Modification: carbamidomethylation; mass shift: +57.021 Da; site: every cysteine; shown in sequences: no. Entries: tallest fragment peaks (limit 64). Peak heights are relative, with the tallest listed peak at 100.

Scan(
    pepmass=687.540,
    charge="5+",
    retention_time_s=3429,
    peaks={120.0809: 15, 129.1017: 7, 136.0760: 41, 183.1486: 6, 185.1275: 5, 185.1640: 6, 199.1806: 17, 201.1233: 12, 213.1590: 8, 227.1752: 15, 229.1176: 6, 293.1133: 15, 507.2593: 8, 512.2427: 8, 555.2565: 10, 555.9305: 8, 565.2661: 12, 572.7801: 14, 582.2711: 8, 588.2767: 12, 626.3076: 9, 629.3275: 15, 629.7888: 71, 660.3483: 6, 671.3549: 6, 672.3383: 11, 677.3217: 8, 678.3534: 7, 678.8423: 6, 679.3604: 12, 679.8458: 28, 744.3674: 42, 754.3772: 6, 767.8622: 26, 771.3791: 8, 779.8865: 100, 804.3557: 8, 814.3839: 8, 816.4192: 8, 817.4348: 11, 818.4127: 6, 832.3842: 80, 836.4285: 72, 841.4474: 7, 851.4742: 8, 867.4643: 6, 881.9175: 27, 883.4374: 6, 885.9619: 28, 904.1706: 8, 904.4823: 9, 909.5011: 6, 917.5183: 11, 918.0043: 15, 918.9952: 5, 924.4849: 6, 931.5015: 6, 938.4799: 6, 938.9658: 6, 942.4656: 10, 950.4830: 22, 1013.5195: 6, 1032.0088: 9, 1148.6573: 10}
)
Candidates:
1. HEAVHTEPLDELYEVLAETLMAKESTQGHR	very high
Elemental formula: C148H233N41O51S; Calculated monoisotopic mass: 3432.6620 Da; Backbone bonds with an ion: 15 of 29; Neutral mass: 3432.664 Da
Peak labels: immonium Y (136.0760), LA internal (185.1275), VL-CO internal (185.1640), VL internal (213.1590), y6^3 (229.1176), YE internal (293.1133), y9^2 (507.2593), b13^3 (512.2427), b14^3 (555.2565), b10^2 (565.2661), y10^2 (572.7801), b15^3 (588.2767), y11^2 (629.3275), b11^2 (629.7888), b12-H2O^2 (677.3217), y12^2 (679.8458), y13^2 (744.3674), b13^2 (767.8622), y14-NH3^2 (771.3791), y14^2 (779.8865), b7 (804.3557), y7 (814.3839), b14^2 (832.3842), y15^2 (836.4285), b15^2 (881.9175), y16^2 (885.9619), y17^2 (950.4830), y9 (1013.5195), y18^2 (1032.0088)

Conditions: Sample conditions: run type: standard. The fragments were produced by HCD. No biological sample was used; the peptides were synthesised.